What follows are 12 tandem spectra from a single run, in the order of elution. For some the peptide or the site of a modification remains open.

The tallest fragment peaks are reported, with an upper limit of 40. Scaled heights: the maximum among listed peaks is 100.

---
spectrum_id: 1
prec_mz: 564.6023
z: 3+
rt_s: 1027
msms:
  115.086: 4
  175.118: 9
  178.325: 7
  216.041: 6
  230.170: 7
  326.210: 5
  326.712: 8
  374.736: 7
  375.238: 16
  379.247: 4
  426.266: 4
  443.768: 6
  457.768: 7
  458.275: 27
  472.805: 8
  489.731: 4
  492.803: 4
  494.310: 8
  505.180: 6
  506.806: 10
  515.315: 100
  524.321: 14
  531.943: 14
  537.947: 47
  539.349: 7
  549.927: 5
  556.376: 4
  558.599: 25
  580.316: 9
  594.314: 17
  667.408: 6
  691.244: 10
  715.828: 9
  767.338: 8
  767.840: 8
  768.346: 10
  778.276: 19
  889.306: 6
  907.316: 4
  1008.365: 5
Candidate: [TMT6plex]-GRLQTESGEY[Phospho]SR
Confidence: 99%
Other contenders: none
Theoretical neutral mass: 1690.7879 Da; Precursor mass error: -1.7 ppm
Fragment assignments:
y1: 175.12
imm. Y(ph): 216.04
whole tag: 230.17
b2-17: 426.27
b6^2: 457.77
y3: 505.18
prec-98^3: 531.94
b3-17: 539.35
b3: 556.38
prec-18^3: 558.60
b9^2: 594.31
b4-17: 667.41
y5: 691.24
b10^2: 715.83
y6: 778.28
y7-18: 889.31
y7: 907.32
y8: 1008.37

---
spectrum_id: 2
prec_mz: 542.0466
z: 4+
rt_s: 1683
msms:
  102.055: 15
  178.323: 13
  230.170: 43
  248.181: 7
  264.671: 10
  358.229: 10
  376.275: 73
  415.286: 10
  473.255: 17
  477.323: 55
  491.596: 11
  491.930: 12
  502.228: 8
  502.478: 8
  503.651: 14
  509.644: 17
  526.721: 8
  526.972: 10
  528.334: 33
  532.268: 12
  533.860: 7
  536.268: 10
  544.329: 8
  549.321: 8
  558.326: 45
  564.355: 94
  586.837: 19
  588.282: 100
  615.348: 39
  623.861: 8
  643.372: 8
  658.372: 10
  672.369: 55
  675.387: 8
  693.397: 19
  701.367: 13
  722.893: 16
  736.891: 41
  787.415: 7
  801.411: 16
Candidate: [TMT6plex]-QDDLGK[TMT6plex]GGNEESTK[TMT6plex]
Confidence: 99%
Other contenders: none
Theoretical neutral mass: 2164.1580 Da; Precursor mass error: -0.3 ppm
Fragment assignments:
imm. E: 102.06
whole tag: 230.17
b1: 358.23
y1: 376.28
int GK[TMT6plex]: 415.29
b2: 473.26
y2: 477.32
b6-18^2: 549.32
b6^2: 558.33
y3: 564.36
b7^2: 586.84
b3: 588.28
b8^2: 615.35
b9^2: 672.37
y4-18: 675.39
y4: 693.40
b4: 701.37
b10^2: 736.89
b11^2: 801.41

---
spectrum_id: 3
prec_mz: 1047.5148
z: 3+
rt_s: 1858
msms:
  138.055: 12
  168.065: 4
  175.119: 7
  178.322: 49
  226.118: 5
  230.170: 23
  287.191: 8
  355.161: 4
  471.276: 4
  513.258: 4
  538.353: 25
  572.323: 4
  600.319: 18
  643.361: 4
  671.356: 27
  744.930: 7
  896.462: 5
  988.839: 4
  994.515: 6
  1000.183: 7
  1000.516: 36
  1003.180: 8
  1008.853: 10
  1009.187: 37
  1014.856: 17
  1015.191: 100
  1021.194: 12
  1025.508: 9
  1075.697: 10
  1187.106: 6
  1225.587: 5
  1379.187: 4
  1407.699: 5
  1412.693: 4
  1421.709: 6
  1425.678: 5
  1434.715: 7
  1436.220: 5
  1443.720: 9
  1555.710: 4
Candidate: [TMT6plex]-GPSEAPQEAEAEEGATS[Phospho]DGEK[TMT6plex]K[TMT6plex]R
Confidence: 60%
Other contenders: [TMT6plex]-GPSEAPQEAEAEEGAT[Phospho]SDGEK[TMT6plex]K[TMT6plex]R (40%)
The site of the modification is ambiguous.
Fragment assignments under the best match:
y1: 175.12
whole tag: 230.17
b1: 287.19
int PQE: 355.16
b3: 471.28
y5^2: 538.35
a4: 572.32
b4: 600.32
a5: 643.36
b5: 671.36
y10-98^2: 744.93
b7: 896.46
prec-98^3: 1014.86
b8: 1025.51
y5: 1075.70
b10: 1225.59
b12: 1425.68
b22-98^2: 1434.72

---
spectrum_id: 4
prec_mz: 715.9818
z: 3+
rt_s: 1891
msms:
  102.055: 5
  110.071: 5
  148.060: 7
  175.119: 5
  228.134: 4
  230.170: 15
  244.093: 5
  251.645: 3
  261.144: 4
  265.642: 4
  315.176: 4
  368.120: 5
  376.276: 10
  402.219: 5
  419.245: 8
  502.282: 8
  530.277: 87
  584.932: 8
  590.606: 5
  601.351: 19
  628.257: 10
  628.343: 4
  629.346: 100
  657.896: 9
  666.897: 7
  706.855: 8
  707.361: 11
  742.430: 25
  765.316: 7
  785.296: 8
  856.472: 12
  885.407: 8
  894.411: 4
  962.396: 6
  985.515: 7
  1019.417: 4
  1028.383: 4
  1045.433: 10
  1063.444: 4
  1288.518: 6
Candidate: [TMT6plex]-DGQVINETS[Phospho]QHHDDLE
Confidence: 90%
Other contenders: [TMT6plex]-DGQVINET[Phospho]SQHHDDLE (10%)
The site of the modification is ambiguous.
Theoretical neutral mass: 2144.9215 Da; Precursor mass error: +1.0 ppm
Fragment assignments under the best match:
imm. E: 102.06
imm. H: 110.07
y1: 148.06
int QV: 228.13
whole tag: 230.17
int NE: 244.09
y2: 261.14
int HDD: 368.12
b2: 402.22
a3: 502.28
b3: 530.28
a4: 601.35
y5: 628.26
b4: 629.35
b5: 742.43
y6: 765.32
b6: 856.47
b14-98^2: 894.41
y8-98: 962.40
b7: 985.52
y9-98: 1063.44

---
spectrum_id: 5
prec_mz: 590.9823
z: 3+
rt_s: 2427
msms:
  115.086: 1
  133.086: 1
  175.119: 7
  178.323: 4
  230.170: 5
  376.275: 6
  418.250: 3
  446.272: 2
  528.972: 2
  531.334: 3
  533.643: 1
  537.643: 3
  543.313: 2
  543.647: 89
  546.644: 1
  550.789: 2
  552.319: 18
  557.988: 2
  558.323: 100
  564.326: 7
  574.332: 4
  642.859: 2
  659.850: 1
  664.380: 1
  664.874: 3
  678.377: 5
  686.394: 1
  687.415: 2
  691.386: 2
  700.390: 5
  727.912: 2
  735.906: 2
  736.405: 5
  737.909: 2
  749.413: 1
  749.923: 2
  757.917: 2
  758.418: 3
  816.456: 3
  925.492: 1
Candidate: [TMT6plex]-STITS[Phospho]REIQTAVR
Confidence: 65%
Other contenders: [TMT6plex]-STIT[Phospho]SREIQTAVR (35%)
The site of the modification is ambiguous.
Fragment assignments under the best match:
y1: 175.12
whole tag: 230.17
b2: 418.25
y4: 446.27
b3: 531.33
prec-98^3: 558.32
y5: 574.33
b10-98^2: 664.87
y6: 687.42
b11-98^2: 700.39
b12-98^2: 749.92
y7: 816.46

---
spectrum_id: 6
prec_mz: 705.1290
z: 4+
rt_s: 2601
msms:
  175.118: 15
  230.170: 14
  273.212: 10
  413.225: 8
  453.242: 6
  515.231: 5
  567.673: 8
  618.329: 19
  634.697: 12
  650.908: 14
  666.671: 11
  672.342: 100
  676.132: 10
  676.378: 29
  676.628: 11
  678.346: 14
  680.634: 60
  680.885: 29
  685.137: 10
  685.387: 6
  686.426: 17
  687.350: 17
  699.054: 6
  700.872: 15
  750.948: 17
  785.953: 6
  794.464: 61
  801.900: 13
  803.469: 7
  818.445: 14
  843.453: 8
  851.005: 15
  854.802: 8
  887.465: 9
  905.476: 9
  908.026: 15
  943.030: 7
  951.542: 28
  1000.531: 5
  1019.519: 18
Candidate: [TMT6plex]-TASESISNLSEAGS[Phospho]VK[TMT6plex]K[TMT6plex]GER
Confidence: 90%
Other contenders: none
Theoretical neutral mass: 2816.4890 Da; Precursor mass error: -0.7 ppm
Fragment assignments:
y1: 175.12
whole tag: 230.17
b4: 618.33
y8-98^2: 650.91
prec-98^4: 680.63
prec-98^4 13C: 680.89
y9-98^2: 686.43
b5-18: 687.35
prec-17^4: 700.87
y10-98^2: 750.95
y11-98^2: 794.46
b6: 818.45
y11^2: 843.45
y12-98^2: 851.01
b7-18: 887.47
b7: 905.48
y13-98^2: 908.03
y14-98^2: 951.54
y14^2: 1000.53
b8: 1019.52

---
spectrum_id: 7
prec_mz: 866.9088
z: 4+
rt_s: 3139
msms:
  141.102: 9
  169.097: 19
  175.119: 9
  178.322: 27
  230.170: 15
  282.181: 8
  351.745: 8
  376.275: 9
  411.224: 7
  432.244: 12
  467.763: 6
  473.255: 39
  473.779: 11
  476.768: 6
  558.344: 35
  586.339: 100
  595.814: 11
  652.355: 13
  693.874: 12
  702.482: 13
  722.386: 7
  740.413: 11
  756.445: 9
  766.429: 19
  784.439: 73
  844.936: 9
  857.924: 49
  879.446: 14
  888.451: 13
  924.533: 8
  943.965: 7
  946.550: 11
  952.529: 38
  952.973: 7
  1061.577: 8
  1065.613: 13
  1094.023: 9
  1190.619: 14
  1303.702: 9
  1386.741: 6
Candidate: [TMT6plex]-ENIPTPALES[Phospho]TESSNTT[Phospho]IEDEDVK[TMT6plex]AR
Confidence: 55%
Other contenders: [TMT6plex]-ENIPTPALEST[Phospho]ESSNTT[Phospho]IEDEDVK[TMT6plex]AR (30%)
The site of the modification is ambiguous.
Fragment assignments under the best match:
int PA-28: 141.10
int PA: 169.10
y1: 175.12
whole tag: 230.17
int PAL: 282.18
y4^2: 351.75
int PALE: 411.22
b2: 473.26
y6^2: 473.78
a3: 558.34
b3: 586.34
y8^2: 595.81
y9^2: 652.36
y10-98^2: 693.87
y4: 702.48
a5: 756.45
b5-18: 766.43
b5: 784.44
y13-98^2: 844.94
y14-98^2: 888.45
a7: 924.53
y6: 946.55
b7: 952.53
y15-98^2: 952.97
y7: 1061.58
b8: 1065.61
y8: 1190.62
y9: 1303.70
y10-98: 1386.74

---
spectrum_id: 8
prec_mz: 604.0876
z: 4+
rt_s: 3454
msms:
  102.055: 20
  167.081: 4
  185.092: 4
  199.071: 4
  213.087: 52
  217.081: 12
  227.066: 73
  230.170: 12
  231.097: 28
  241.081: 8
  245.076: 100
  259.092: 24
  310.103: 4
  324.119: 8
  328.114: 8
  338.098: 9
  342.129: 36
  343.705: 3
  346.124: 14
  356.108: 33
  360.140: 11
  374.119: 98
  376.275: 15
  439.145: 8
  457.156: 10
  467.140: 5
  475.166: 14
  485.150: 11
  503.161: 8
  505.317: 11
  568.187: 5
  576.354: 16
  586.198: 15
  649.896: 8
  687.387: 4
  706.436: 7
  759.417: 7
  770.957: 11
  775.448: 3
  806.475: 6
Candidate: [TMT6plex]-TVTNNLK[TMT6plex]S[Phospho]LEAQAEK[TMT6plex]
Confidence: 80%
Other contenders: none
Fragment assignments:
imm. E: 102.06
whole tag: 230.17
y4-18^2: 343.71
y1: 376.28
y2: 505.32
y3: 576.35
b8-98^2: 649.90
y4-17: 687.39
b9-98^2: 706.44
b5: 759.42
b10-98^2: 770.96
y5: 775.45
b11-98^2: 806.48

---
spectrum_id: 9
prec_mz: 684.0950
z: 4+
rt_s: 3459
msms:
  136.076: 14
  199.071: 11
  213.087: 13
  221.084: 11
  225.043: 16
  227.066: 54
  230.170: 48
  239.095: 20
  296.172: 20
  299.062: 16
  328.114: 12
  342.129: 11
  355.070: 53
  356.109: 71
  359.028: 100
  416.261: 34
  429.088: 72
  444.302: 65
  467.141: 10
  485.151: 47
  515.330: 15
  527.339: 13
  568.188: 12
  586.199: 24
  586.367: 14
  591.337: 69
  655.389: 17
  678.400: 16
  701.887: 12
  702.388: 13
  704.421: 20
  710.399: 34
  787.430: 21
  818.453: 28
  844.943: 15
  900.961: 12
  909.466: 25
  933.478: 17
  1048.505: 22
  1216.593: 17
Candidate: [TMT6plex]-TLM[Oxidation]LNEDK[TMT6plex]PADDYS[Phospho]AVLQR
Confidence: 99%
Other contenders: none
Theoretical neutral mass: 2732.3498 Da; Precursor mass error: +0.4 ppm
Fragment assignments:
imm. Y: 136.08
whole tag: 230.17
y3: 416.26
b2: 444.30
y4: 515.33
b3-64: 527.34
y5: 586.37
b3: 591.34
y6-98: 655.39
b8-17^2: 701.89
b8-17^2 13C: 702.39
b4: 704.42
b8^2: 710.40
y12-98^2: 787.43
y13-98^2: 844.94
b12-17^2: 900.96
b12^2: 909.47
y8-98: 933.48
y9-98: 1048.51
y11-98: 1216.59

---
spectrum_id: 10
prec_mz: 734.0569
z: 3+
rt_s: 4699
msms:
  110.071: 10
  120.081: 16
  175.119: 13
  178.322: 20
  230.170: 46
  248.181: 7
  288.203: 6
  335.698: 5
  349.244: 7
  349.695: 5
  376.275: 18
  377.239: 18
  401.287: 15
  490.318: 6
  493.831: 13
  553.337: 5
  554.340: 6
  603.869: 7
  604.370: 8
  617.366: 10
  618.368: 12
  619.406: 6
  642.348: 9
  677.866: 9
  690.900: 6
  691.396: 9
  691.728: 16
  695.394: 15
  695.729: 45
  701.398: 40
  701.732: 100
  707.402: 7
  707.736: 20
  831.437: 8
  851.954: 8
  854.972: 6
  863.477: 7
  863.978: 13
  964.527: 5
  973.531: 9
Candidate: [TMT6plex]-FPSHFSS[Phospho]DLK[TMT6plex]DLLR
Confidence: 45%
Other contenders: [TMT6plex]-FPSHFS[Phospho]SDLK[TMT6plex]DLLR (40%); [TMT6plex]-FPS[Phospho]HFSSDLK[TMT6plex]DLLR (5%)
The site of the modification is ambiguous.
Fragment assignments under the best match:
imm. H: 110.07
imm. F: 120.08
y1: 175.12
whole tag: 230.17
y2: 288.20
a1: 349.24
b4^2: 349.70
b1: 377.24
y3: 401.29
y6^2: 493.83
prec-98^3: 701.40
prec-98^3 13C: 701.73
y13-98^2: 863.48
y13-98^2 13C: 863.98

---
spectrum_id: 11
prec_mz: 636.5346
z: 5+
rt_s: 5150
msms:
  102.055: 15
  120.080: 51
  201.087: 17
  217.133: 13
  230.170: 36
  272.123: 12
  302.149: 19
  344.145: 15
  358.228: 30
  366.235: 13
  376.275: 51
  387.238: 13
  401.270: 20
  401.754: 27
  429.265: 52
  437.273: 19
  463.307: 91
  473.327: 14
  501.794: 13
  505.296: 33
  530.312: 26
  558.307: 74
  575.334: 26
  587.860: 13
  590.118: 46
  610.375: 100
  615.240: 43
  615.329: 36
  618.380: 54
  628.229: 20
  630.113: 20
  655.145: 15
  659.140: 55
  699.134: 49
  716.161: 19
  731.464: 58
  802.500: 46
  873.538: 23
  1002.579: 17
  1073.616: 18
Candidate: [TMT6plex]-QFLLAAEAIDDIPFGITSNS[Phospho]GVFSK[TMT6plex]
Confidence: 45%
Other contenders: [TMT6plex]-QFLLAAEAIDDIPFGITS[Phospho]NSGVFSK[TMT6plex] (25%); [TMT6plex]-QFLLAAEAIDDIPFGIT[Phospho]SNSGVFSK[TMT6plex] (20%)
The site of the modification is ambiguous.
Fragment assignments under the best match:
imm. E: 102.06
imm. F: 120.08
int AE: 201.09
whole tag: 230.17
int AAE: 272.12
int PFG: 302.15
int IDD: 344.15
b1: 358.23
y1: 376.28
y2: 463.31
b2: 505.30
y3: 610.38
b3: 618.38
b4: 731.46
b5: 802.50
b6: 873.54
b7: 1002.58
b8: 1073.62

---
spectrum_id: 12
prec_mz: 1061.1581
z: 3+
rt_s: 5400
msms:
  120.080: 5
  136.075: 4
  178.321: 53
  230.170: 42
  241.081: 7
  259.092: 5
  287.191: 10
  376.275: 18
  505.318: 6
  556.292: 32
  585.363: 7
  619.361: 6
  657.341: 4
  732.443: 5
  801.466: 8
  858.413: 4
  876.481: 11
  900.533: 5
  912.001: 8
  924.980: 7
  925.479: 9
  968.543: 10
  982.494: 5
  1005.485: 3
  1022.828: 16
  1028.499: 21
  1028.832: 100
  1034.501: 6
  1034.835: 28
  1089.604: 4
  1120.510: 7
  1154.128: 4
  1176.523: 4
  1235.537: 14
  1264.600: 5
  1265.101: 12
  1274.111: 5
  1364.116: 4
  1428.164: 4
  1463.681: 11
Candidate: [TMT6plex]-GPGDTSNFDDYEEEEIRVS[Phospho]INEK[TMT6plex]
Confidence: 99%
Other contenders: none
Theoretical neutral mass: 3180.4542 Da; Precursor mass error: -0.5 ppm
Fragment assignments:
imm. F: 120.08
imm. Y: 136.08
whole tag: 230.17
b1: 287.19
y1: 376.28
y2: 505.32
b4: 556.29
y8-98^2: 585.36
y3: 619.36
b5: 657.34
y4: 732.44
y5-98: 801.47
b7: 858.41
y6-98: 900.53
y13-98^2: 924.98
y13-98^2 13C: 925.48
y14-98^2: 982.49
b8: 1005.49
prec-98^3: 1028.50
b9: 1120.51
b19-98^2: 1176.52
b10: 1235.54
y19-98^2: 1264.60
y19-98^2 13C: 1265.10

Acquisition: Origin (species): Mus musculus. Recorded for this sample: strain: C57BL/6J; material: quadriceps muscle; extract: TiO2 phosphopeptide enrichment (acetyl-lysine flow-through); sex: female; mixed groups: young, aged, aged + Corylin, pooled reference. Protease for the digest: trypsin. Mass spectrometer used: Orbitrap Fusion Lumos.